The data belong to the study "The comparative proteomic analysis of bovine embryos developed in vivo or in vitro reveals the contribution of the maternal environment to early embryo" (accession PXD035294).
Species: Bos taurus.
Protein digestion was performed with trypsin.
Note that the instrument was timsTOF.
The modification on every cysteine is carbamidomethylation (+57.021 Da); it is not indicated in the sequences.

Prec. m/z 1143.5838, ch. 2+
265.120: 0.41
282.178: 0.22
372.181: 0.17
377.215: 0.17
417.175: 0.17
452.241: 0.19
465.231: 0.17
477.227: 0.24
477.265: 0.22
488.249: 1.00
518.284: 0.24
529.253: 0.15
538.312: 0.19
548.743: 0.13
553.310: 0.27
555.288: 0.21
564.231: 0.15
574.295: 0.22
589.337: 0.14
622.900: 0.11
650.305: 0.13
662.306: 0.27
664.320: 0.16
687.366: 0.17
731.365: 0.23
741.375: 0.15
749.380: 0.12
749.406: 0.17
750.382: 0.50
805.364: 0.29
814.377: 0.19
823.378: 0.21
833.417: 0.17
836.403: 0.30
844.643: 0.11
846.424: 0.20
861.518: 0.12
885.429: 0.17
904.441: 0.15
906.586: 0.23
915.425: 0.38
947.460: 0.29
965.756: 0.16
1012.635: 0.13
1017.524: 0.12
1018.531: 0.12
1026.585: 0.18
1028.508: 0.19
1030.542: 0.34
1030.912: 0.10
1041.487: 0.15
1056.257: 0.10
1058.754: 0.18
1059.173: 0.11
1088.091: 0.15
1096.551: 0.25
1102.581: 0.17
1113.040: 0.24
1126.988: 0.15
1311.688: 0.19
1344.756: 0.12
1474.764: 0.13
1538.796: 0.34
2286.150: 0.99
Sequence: TYLVSGQPLADIITYYPPM(ox)K
Estimated confidence: 99%
Monoisotopic mass: 2285.1654 Da; Explained intensity: 38%; Species: Bos taurus; Observed mass: 2285.153 Da; Residues whose order the peaks leave open: T1-Y2, L3-V4, S5-G6, D11-I12, P17-K20
Assigned peaks:
265.120: 0.41 [b(2)]
282.178: 0.22 [int(PLA)]
372.181: 0.17 [n/a]
377.215: 0.17 [n/a]
417.175: 0.17 [n/a]
452.241: 0.19 [n/a]
465.231: 0.17 [n/a]
477.227: 0.24 [n/a]
477.265: 0.22 [b(4)]
488.249: 1.00 [y(4)]
518.284: 0.24 [n/a]
529.253: 0.15 [n/a]
538.312: 0.19 [n/a]
548.743: 0.13 [n/a]
553.310: 0.27 [n/a]
555.288: 0.21 [n/a]
564.231: 0.15 [n/a]
574.295: 0.22 [n/a]
589.337: 0.14 [n/a]
622.900: 0.11 [n/a]
650.305: 0.13 [n/a]
662.306: 0.27 [n/a]
664.320: 0.16 [y(11)²⁺]
687.366: 0.17 [n/a]
731.365: 0.23 [b(7)-H2O]
741.375: 0.15 [n/a]
749.380: 0.12 [b(7)]
749.406: 0.17 [n/a]
750.382: 0.50 [y(6)-CH4SO]
805.364: 0.29 [n/a]
814.377: 0.19 [y(6)]
823.378: 0.21 [n/a]
833.417: 0.17 [y(14)²⁺]
836.403: 0.30 [n/a]
844.643: 0.11 [n/a]
846.424: 0.20 [b(8)]
861.518: 0.12 [n/a]
885.429: 0.17 [n/a]
904.441: 0.15 [n/a]
906.586: 0.23 [n/a]
915.425: 0.38 [y(7)]
947.460: 0.29 [n/a]
965.756: 0.16 [n/a]
1012.635: 0.13 [n/a]
1017.524: 0.12 [n/a]
1018.531: 0.12 [n/a]
1026.585: 0.18 [n/a]
1028.508: 0.19 [y(8)]
1030.542: 0.34 [b(10)]
1030.912: 0.10 [n/a]
1041.487: 0.15 [n/a]
1056.257: 0.10 [n/a]
1058.754: 0.18 [n/a]
1059.173: 0.11 [n/a]
1088.091: 0.15 [n/a]
1096.551: 0.25 [n/a]
1102.581: 0.17 [n/a]
1113.040: 0.24 [n/a]
1126.988: 0.15 [n/a]
1311.688: 0.19 [n/a]
1344.756: 0.12 [n/a]
1474.764: 0.13 [n/a]
1538.796: 0.34 [n/a]
2286.150: 0.99 [precursor]